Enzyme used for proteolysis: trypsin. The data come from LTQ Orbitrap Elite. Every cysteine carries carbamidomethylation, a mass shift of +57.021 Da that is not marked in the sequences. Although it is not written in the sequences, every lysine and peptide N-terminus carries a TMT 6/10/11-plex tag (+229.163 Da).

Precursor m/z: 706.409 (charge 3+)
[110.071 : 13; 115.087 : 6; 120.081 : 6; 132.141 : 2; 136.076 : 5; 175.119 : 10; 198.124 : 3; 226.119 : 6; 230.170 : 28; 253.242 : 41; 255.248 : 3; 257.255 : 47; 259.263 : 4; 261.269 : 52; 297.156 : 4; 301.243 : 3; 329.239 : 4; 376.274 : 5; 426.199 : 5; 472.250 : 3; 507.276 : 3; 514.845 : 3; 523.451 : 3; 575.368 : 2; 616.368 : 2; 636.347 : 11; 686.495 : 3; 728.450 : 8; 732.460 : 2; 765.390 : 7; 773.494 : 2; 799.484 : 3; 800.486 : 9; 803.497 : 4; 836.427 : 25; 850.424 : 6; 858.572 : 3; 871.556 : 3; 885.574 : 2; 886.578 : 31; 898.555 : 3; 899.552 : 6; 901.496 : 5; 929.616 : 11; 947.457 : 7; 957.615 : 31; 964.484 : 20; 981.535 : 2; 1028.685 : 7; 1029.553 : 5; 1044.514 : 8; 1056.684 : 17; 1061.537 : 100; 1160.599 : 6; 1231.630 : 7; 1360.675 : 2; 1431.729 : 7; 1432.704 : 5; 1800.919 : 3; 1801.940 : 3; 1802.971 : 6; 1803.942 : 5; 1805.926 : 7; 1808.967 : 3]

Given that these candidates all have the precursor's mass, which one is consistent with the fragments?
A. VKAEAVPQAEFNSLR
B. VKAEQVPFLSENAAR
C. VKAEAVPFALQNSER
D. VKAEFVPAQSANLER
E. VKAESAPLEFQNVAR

A, sequence VKAEAVPQAEFNSLR. The number of matched b and y ions is 14 for A, 7 for B, 12 for C, 7 for D and 7 for E.

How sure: secure
Fragment assignments: imm. F 120.08 | y1 175.12 | internal PQ-CO 198.12 | internal PQ 226.12 | tag ion 230.17 | internal PQA 297.16 | a1 301.24 | b1 329.24 | internal PQAE 426.20 | y4-NH3 472.25 | y5 636.35 | b2 686.50 | y6 765.39 | y7 836.43 | b4 886.58 | a5 929.62 | y8-NH3 947.46 | b5 957.62 | y8 964.48 | a6 1028.69 | y9-NH3 1044.51 | b6 1056.68 | y9 1061.54 | y10 1160.60 | y12 1360.68 | y13 1431.73